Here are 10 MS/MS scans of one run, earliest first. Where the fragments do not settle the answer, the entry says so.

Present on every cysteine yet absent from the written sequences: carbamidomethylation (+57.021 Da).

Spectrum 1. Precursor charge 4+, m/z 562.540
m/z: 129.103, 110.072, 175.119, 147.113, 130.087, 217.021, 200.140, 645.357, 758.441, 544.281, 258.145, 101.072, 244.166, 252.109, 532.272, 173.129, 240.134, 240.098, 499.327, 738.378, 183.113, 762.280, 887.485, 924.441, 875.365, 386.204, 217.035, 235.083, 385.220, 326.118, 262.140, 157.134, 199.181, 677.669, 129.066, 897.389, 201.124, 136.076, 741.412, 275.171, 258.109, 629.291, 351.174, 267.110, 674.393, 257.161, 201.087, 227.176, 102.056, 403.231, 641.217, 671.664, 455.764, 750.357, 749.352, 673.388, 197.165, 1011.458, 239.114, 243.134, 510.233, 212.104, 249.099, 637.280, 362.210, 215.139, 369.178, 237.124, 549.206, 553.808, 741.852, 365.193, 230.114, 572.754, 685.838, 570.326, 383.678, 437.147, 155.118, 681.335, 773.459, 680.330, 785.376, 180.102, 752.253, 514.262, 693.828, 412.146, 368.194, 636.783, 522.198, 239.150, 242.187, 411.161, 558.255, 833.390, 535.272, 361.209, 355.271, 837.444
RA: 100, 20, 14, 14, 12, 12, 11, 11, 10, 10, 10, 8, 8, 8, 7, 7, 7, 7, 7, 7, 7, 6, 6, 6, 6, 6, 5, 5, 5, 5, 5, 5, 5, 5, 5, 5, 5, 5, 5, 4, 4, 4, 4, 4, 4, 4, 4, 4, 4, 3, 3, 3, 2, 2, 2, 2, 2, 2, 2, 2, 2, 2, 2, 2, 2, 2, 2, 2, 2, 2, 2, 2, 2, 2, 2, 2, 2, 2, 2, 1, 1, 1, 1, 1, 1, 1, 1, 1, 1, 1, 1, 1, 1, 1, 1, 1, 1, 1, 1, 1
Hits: {"AKQQ[Deamidated]GDHSLKEHELLEQQK": "55%", "AKQ[Deamidated]QGDHSLKEHELLEQQK": "40%"}
These differ only in where the modification sits.
Fragment assignments, taking the likeliest candidate: 101.072 = immonium Q, 102.056 = immonium E, 110.072 = immonium H, 129.103 = y1-H2O, 130.087 = y1-NH3, 147.113 = y1, 183.113 = b2-NH3, 200.140 = b2, 257.161 = y2-H2O, 258.145 = y2-NH3, 275.171 = y2, 383.678 = b7++, 385.220 = y3-H2O, 386.204 = y3-NH3, 403.231 = y3, 514.262 = b5, 532.272 = y4, 629.291 = b6, 645.357 = y5, 758.441 = y6, 887.485 = y7

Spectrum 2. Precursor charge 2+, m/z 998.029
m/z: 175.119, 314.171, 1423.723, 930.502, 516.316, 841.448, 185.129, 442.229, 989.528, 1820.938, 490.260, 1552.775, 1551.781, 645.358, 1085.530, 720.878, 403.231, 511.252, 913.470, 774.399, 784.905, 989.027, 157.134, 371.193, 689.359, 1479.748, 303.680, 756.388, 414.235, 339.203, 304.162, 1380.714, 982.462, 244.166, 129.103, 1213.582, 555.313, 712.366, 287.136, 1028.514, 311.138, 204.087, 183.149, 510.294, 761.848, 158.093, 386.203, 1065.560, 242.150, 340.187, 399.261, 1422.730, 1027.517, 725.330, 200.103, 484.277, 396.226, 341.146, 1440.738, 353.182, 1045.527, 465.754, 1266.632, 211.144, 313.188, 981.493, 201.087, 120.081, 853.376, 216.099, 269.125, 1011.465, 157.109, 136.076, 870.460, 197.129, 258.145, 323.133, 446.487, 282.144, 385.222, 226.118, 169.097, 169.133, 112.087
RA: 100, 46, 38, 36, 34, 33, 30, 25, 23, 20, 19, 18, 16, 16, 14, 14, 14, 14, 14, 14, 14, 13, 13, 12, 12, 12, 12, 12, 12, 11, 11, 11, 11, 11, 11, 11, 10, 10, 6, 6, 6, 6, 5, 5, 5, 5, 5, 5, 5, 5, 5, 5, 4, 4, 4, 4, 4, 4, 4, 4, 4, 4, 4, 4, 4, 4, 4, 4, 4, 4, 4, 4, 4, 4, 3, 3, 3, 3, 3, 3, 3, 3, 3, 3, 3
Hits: {"LAEIGAPIQGN[Deamidated]REELVER": "99%"}
Fragment assignments: 112.087 = immonium R-NH3, 157.109 = y1-H2O, 157.134 = a2, 158.093 = y1-NH3, 169.097 = internal-AP, 175.119 = y1, 183.149 = internal-PI-CO, 185.129 = b2, 201.087 = internal-AE, 211.144 = internal-PI, 226.118 = internal-GAP, 242.150 = internal-IQ, 287.136 = y2-NH3, 304.162 = y2, 314.171 = b3, 339.203 = internal-PIQ, 371.193 = internal-AEIG, 385.222 = y3-H2O, 386.203 = y3-NH3, 396.226 = internal-PIQG, 403.231 = y3, 484.277 = b5, 511.252 = internal-PIQGN[Deamidated], 516.316 = y4, 555.313 = b6, 645.358 = y5, 712.366 = y12-NH3++, 720.878 = y12++, 756.388 = y13++, 774.399 = y6, 784.905 = y14++, 841.448 = y15++, 913.470 = y7-NH3, 930.502 = y7, 989.027 = p-H2O++, 989.528 = p-H2O++ iso1, 1027.517 = y8-H2O, 1045.527 = y8, 1065.560 = b11, 1085.530 = y9-NH3, 1213.582 = y10-NH3, 1422.730 = y12-H2O, 1423.723 = y12-NH3, 1440.738 = y12, 1479.748 = b14, 1551.781 = y14-NH3, 1552.775 = y14-NH3 iso1, 1820.938 = b17

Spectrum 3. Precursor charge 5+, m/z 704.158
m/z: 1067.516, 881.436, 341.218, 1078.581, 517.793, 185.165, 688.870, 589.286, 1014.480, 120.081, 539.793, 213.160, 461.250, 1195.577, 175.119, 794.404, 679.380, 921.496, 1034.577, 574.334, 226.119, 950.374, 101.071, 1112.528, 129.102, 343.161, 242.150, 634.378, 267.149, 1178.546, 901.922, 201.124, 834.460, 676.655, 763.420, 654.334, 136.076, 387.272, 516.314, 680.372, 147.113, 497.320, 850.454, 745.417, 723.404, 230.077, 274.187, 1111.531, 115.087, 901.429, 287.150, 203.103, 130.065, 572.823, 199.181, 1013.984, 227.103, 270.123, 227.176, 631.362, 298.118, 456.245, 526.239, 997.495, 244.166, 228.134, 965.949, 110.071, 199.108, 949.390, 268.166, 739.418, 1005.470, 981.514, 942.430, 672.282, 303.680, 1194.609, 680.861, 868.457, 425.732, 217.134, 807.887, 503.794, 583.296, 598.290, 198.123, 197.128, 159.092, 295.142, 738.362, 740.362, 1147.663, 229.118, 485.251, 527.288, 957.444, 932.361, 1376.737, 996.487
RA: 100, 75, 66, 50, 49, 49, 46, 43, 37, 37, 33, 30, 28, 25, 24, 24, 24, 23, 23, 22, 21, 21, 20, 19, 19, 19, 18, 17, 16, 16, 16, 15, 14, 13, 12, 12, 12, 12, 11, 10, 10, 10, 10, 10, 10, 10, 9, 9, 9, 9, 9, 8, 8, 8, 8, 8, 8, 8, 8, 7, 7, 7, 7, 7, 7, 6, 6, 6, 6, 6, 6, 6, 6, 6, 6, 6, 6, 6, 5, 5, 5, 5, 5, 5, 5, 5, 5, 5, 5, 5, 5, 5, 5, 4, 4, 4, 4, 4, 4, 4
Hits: {"KPGYHAPVALLNDIPQSTEQ[Deamidated]YDPFAEHRPPK": "75%", "KPGYHAPVALLNDIPQ[Deamidated]STEQYDPFAEHRPPK": "15%"}
These differ only in where the modification sits.
Fragment assignments, taking the likeliest candidate: 101.071 = immonium Q, 110.071 = immonium H, 120.081 = immonium F, 129.102 = y1-H2O, 136.076 = immonium Y, 147.113 = y1, 197.128 = internal-PV, 198.123 = internal-PQ-CO, 199.181 = internal-LL-CO, 201.124 = internal-DI-CO, 226.119 = internal-PQ, 227.176 = internal-LL, 228.134 = internal-LN, 229.118 = internal-DI, 230.077 = internal-ND, 244.166 = y2, 268.166 = internal-APV, 341.218 = y3, 343.161 = internal-LND, 425.732 = b8++, 456.245 = internal-LLND, 461.250 = b9++, 497.320 = y4, 517.793 = b10++, 526.239 = internal-PGYHA, 539.793 = y9++, 574.334 = b11++, 583.296 = b5, 631.362 = b12++, 634.378 = y5, 654.334 = b6, 672.282 = internal-PQSTEQ[Deamidated], 676.655 = y17+++, 688.870 = b13++, 745.417 = b14++, 763.420 = y6, 807.887 = y13++, 834.460 = y7, 850.454 = b8, 901.922 = y15++, 921.496 = b9, 957.444 = y16-NH3++, 965.949 = y16++, 1005.470 = y17-H2O++, 1014.480 = y17++, 1034.577 = b10, 1078.581 = y9, 1147.663 = b11, 1376.737 = b13

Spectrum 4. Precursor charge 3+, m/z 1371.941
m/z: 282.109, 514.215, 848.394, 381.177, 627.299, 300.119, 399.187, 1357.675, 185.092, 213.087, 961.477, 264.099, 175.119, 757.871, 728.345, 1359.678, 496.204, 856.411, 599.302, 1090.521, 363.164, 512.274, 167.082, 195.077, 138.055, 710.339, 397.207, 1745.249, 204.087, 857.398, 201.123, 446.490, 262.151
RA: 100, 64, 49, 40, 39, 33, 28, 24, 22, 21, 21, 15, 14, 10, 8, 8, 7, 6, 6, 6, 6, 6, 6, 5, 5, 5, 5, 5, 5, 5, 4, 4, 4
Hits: {"DPSVDITQDLVDESEEERFDDM[Oxidation]SSPGLELPSCELSR via the M+1 peak": "90%"}
Fragment assignments: 175.119 = y1, 185.092 = a2, 195.077 = b2-H2O, 201.123 = internal-LS, 213.087 = b2, 262.151 = y2, 282.109 = b3-H2O, 300.119 = b3, 381.177 = b4-H2O, 397.207 = internal-PGLE, 399.187 = b4, 496.204 = b5-H2O, 512.274 = internal-PSVDI, 514.215 = b5, 599.302 = a6, 627.299 = b6, 710.339 = b7-H2O, 728.345 = b7, 848.394 = y7, 856.411 = b8, 961.477 = y8, 1090.521 = y9, 1357.675 = y12

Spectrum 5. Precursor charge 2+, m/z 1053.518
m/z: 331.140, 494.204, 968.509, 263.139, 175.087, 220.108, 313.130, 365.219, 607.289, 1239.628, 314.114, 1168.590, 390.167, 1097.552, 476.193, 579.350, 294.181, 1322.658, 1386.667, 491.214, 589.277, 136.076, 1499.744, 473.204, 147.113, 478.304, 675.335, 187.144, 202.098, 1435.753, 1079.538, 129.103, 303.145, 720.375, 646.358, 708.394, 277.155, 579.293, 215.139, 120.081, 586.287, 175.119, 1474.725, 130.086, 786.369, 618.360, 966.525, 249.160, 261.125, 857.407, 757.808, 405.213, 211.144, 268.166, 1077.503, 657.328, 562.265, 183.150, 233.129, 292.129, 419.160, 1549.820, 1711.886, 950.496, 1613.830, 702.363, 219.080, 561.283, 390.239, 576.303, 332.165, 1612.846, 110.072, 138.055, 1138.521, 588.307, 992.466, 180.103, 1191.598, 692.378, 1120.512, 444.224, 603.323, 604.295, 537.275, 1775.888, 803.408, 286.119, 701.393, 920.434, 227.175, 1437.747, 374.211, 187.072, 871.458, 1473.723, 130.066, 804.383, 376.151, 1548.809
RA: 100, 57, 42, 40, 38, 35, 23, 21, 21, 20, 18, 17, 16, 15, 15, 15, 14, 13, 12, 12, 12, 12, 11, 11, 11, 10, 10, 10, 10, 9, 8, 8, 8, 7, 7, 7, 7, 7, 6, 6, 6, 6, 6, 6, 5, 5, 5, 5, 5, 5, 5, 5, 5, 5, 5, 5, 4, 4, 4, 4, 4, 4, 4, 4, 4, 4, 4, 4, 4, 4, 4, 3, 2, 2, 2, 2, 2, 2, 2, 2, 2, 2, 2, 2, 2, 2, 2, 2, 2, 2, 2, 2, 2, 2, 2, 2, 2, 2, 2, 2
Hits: {"W[Oxidation]QYLLM[Oxidation]AAEPYETIAFK": "75%"}
Fragment assignments: 120.081 = immonium F, 129.103 = y1-H2O, 130.086 = y1-NH3, 136.076 = immonium Y, 147.113 = y1, 175.087 = a1, 187.144 = internal-TI-CO, 215.139 = internal-TI, 219.080 = internal-M[Oxidation]A, 227.175 = internal-LL, 261.125 = internal-LM[Oxidation], 277.155 = y2-NH3, 292.129 = internal-QY, 294.181 = y2, 303.145 = a2, 313.130 = b2-H2O, 314.114 = b2-NH3, 331.140 = b2, 332.165 = internal-LM[Oxidation]A, 365.219 = y3, 374.211 = internal-LLM[Oxidation], 390.167 = internal-EPY, 390.239 = internal-YLL, 405.213 = internal-QYL, 419.160 = internal-M[Oxidation]AAE, 476.193 = b3-H2O, 478.304 = y4, 491.214 = internal-PYET, 494.204 = b3, 537.275 = internal-YLLM[Oxidation], 579.293 = a4, 579.350 = y5, 589.277 = b4-H2O, 604.295 = internal-PYETI, 607.289 = b4, 675.335 = internal-PYETIA, 692.378 = a5, 702.363 = b5-H2O, 708.394 = y6, 720.375 = b5, 803.408 = b6-CH4SO, 871.458 = y7, 920.434 = b7-H2O, 950.496 = y8-H2O, 968.509 = y8, 1079.538 = y9-H2O, 1097.552 = y9, 1120.512 = b9-H2O, 1138.521 = b9, 1168.590 = y10, 1239.628 = y11, 1322.658 = y12-CH4SO, 1386.667 = y12, 1435.753 = y13-CH4SO, 1499.744 = y13, 1711.886 = y15-CH4SO, 1775.888 = y15

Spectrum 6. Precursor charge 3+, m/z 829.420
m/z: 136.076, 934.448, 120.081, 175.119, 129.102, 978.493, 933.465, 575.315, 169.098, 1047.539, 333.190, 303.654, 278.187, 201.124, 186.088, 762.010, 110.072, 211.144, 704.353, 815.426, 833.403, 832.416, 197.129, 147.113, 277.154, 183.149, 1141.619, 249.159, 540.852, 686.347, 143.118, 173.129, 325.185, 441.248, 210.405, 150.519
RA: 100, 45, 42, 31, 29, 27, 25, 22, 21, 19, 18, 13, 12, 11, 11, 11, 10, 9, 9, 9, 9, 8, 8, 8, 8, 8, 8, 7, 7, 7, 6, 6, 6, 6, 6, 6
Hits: {"APLLYEQYIGQYLTQ[Deamidated]EELSAR": "95%"}
Fragment assignments: 136.076 = immonium Y, 169.098 = b2, 173.129 = internal-LS-CO, 175.119 = y1, 183.149 = internal-PL-CO, 186.088 = internal-GQ, 201.124 = internal-LS, 211.144 = internal-PL, 249.159 = internal-LY-CO, 277.154 = internal-LY, 333.190 = y3, 575.315 = y5, 686.347 = y6-H2O, 704.353 = y6, 815.426 = b7, 833.403 = y7, 934.448 = y8, 978.493 = b8, 1047.539 = y9

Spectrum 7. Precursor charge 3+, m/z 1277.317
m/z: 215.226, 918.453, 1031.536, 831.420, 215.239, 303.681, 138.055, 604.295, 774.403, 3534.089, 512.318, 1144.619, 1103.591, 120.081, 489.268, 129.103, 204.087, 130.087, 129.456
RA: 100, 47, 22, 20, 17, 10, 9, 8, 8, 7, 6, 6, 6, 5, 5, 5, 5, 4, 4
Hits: {"KAAIQTFQNTYQVLAVTFNDTSDQIISGGIDNDIK via the M+1 peak": "90%"}
Fragment assignments: 120.081 = immonium F, 129.103 = y1-H2O, 130.087 = y1-NH3, 489.268 = y4, 512.318 = b5, 604.295 = y5, 774.403 = y7, 831.420 = y8, 918.453 = y9, 1031.536 = y10, 1103.591 = b10, 1144.619 = y11

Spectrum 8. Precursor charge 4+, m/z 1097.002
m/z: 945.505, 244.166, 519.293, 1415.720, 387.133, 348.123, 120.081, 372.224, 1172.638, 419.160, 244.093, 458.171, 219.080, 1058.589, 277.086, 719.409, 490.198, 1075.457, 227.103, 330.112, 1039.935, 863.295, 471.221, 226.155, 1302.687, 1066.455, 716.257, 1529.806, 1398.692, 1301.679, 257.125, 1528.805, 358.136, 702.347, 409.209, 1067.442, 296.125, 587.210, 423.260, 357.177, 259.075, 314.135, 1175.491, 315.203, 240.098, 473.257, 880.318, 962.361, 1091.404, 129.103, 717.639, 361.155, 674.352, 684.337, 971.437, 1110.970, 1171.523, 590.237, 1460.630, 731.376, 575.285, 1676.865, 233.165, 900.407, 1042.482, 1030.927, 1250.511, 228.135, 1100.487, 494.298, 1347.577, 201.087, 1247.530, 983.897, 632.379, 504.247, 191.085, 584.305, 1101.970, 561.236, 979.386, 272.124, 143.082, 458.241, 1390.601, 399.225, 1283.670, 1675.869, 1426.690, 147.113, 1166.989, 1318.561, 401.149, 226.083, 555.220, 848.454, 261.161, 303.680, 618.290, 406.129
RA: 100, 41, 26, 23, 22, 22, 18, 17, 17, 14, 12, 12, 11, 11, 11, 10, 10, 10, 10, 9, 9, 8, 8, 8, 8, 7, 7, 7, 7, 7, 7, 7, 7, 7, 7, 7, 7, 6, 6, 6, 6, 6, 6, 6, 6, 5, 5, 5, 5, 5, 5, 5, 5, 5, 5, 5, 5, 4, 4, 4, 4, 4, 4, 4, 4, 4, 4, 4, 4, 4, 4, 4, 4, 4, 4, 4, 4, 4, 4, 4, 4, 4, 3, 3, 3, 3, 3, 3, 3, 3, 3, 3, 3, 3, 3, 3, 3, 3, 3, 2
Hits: {"QQM[Dioxidation]AEEMVEAAGEDERELAAEM[Oxidation]AAAFLNENLPESIFGAPK": "50%", "QQMAEEM[Dioxidation]VEAAGEDERELAAEM[Oxidation]AAAFLNENLPESIFGAPK": "40%"}
These differ only in where the modification sits.
Fragment assignments, taking the likeliest candidate: 120.081 = immonium F, 129.103 = y1-H2O, 143.082 = internal-AA, 147.113 = y1, 191.085 = internal-M[Oxidation]A-CO, 201.087 = internal-AE, 219.080 = internal-M[Oxidation]A, 226.083 = internal-NE-H2O, 226.155 = y2-H2O, 227.103 = internal-PE, 228.135 = internal-LN, 233.165 = internal-FL-CO, 240.098 = b2-NH3, 244.093 = internal-NE, 244.166 = y2, 257.125 = b2, 259.075 = internal-EM[Oxidation]-H2O, 261.161 = internal-FL, 272.124 = internal-EAA, 277.086 = internal-EM[Oxidation], 296.125 = internal-PES-H2O, 314.135 = internal-PES, 315.203 = y3, 330.112 = internal-AEM[Oxidation]-H2O, 348.123 = internal-AEM[Oxidation], 357.177 = internal-LNE, 358.136 = internal-NEN, 361.155 = internal-M[Oxidation]AAA, 372.224 = y4, 419.160 = internal-AAEM[Oxidation], 471.221 = internal-LNEN, 473.257 = y9++, 504.247 = internal-FLNE, 519.293 = y5, 632.379 = y6, 719.409 = y7, 848.454 = y8, 863.295 = b7-NH3, 880.318 = b7, 945.505 = y9, 962.361 = b8-NH3, 979.386 = b8, 1030.927 = b18-H2O++, 1039.935 = b18++, 1058.589 = y10, 1066.455 = b19-H2O++, 1075.457 = b19++, 1091.404 = b9-NH3, 1101.970 = b20-H2O++, 1110.970 = b20++, 1166.989 = b21-NH3++, 1172.638 = y11, 1175.491 = b21++, 1250.511 = b11, 1283.670 = y12-H2O, 1301.679 = y12, 1302.687 = y12 iso1, 1398.692 = y13-NH3, 1415.720 = y13, 1528.805 = y14, 1529.806 = y14 iso1, 1675.869 = y15, 1676.865 = y15 iso1

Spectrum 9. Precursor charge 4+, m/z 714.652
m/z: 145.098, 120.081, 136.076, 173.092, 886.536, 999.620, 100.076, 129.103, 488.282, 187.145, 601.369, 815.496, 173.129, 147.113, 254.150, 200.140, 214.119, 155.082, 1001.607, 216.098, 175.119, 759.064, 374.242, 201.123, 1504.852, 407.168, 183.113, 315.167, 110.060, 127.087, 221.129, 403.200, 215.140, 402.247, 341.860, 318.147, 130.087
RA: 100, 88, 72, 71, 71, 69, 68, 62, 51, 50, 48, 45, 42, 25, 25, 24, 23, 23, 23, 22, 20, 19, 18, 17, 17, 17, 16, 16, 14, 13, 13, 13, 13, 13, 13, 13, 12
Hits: {"ATVNTFGYIAKAIGPHDVLATLLNNLK via the M+1 peak": "90%"}
Fragment assignments: 120.081 = immonium F, 129.103 = y1-H2O, 130.087 = y1-NH3, 136.076 = immonium Y, 145.098 = a2, 147.113 = y1, 155.082 = b2-H2O, 173.092 = b2, 173.129 = internal-TV-CO, 183.113 = internal-TV-H2O, 187.145 = internal-TL-CO, 200.140 = internal-AK, 201.123 = internal-TV, 214.119 = internal-VN, 215.140 = internal-TL, 216.098 = internal-NT, 254.150 = b3-H2O, 315.167 = internal-TVN, 374.242 = y3, 407.168 = internal-GPHD, 488.282 = y4, 601.369 = y5, 815.496 = y7, 886.536 = y8, 999.620 = y9, 1504.852 = y14

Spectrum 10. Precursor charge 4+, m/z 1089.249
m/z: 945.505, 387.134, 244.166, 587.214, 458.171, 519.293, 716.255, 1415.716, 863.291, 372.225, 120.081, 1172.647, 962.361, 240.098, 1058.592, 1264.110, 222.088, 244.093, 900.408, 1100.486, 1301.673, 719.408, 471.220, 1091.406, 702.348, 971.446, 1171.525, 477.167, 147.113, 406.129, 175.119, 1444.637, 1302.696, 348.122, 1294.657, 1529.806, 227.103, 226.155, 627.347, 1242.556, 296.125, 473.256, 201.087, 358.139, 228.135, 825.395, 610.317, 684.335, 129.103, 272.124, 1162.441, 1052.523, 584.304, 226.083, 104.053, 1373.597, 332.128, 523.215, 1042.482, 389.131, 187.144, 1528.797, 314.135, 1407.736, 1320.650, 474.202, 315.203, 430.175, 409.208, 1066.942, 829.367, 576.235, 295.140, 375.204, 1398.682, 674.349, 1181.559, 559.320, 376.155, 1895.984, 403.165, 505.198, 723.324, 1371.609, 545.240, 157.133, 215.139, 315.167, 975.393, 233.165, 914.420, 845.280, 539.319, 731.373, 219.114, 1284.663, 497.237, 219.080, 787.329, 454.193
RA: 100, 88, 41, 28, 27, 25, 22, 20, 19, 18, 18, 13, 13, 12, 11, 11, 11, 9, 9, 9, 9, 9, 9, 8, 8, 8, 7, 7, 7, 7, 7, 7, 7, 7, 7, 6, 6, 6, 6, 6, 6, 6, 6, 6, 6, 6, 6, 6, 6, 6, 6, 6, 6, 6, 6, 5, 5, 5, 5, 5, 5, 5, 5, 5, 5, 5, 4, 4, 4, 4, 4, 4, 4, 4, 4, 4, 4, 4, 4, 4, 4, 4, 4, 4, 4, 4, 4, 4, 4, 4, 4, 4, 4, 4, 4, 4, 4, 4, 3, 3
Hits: {"QQM[Oxidation]AEEMVEAAGEDERELAAEMAAAFLNENLPESIFGAPK via the M+1 peak": "90%"}
Fragment assignments: 104.053 = immonium M, 120.081 = immonium F, 129.103 = y1-H2O, 147.113 = y1, 201.087 = internal-AE, 219.080 = internal-M[Oxidation]A, 219.114 = internal-AF, 226.083 = internal-NE-H2O, 226.155 = y2-H2O, 227.103 = internal-PE, 228.135 = internal-LN, 240.098 = b2-NH3, 244.093 = internal-NE, 244.166 = y2, 272.124 = internal-EAA, 296.125 = internal-PES-H2O, 314.135 = internal-PES, 315.203 = y3, 332.128 = internal-AEM, 348.122 = internal-M[Oxidation]AE, 358.139 = internal-NEN, 372.225 = y4, 375.204 = internal-FLN, 387.134 = b3-NH3, 403.165 = internal-AAEM, 458.171 = b4-NH3, 471.220 = internal-LNEN, 473.256 = y9++, 477.167 = internal-M[Oxidation]AEE, 519.293 = y5, 587.214 = b5-NH3, 716.255 = b6-NH3, 719.408 = y7, 945.505 = y9, 975.393 = b17++, 1058.592 = y10, 1301.673 = y12, 1398.682 = y13-NH3, 1415.716 = y13, 1528.797 = y14, 1529.806 = y14 iso1

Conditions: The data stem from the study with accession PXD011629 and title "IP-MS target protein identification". Conditions of this sample: material: SDS-PAGE gel band of immunoprecipitate; treatment: immunoprecipitation with monoclonal antibody; extract: antibody pull-down, in-gel digest. Proteolytic enzyme: trypsin. Ions fragmented via HCD.